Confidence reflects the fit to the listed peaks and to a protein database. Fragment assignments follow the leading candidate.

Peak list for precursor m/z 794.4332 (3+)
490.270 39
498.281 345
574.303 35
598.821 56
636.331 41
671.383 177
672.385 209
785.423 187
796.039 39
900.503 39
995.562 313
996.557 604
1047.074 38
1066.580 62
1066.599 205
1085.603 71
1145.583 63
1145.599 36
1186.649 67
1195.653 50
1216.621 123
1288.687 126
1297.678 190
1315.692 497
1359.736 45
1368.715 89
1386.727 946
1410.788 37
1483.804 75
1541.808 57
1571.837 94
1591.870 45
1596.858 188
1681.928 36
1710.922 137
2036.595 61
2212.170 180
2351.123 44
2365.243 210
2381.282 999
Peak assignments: 498.281 [y8²⁺] | 671.383 [y5] | 785.423 [y6] | 995.562 [y8] | 1047.074 [b19²⁺] | 1066.599 [y9] | 1085.603 [b10] | 1186.649 [b11] | 1195.653 [y10] | 1297.678 [b12-H2O] | 1315.692 [b12] | 1368.715 [b13-H2O] | 1386.727 [b13] | 1483.804 [b14] | 1596.858 [b15] | 1710.922 [b16] | 2381.282 [precursor]
Putative IDs:
1. VAPEEHPVLLTEAPLNPK(hib)ANR | possible, 40%
2. something unlisted | possible, 60%
Neutral mass: 2380.278 Da

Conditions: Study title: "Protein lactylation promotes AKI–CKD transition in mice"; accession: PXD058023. Biological source: Mus musculus. Kidney tissue ground in liquid nitrogen and lysed in 8 M urea with deacetylase inhibitors (NAM, TSA). Proteins reduced with DTT, alkylated with iodoacetamide and digested with trypsin. Lactyl-lysine peptides enriched, analysed by LC-MS/MS on a timsTOF Pro. Recorded for this sample: material: kidney. Enzymatic digestion was performed using trypsin. MS/MS acquired on timsTOF Pro. Peaks come from MaxQuant's processed lists, in which most multiply charged fragments are given as 1+.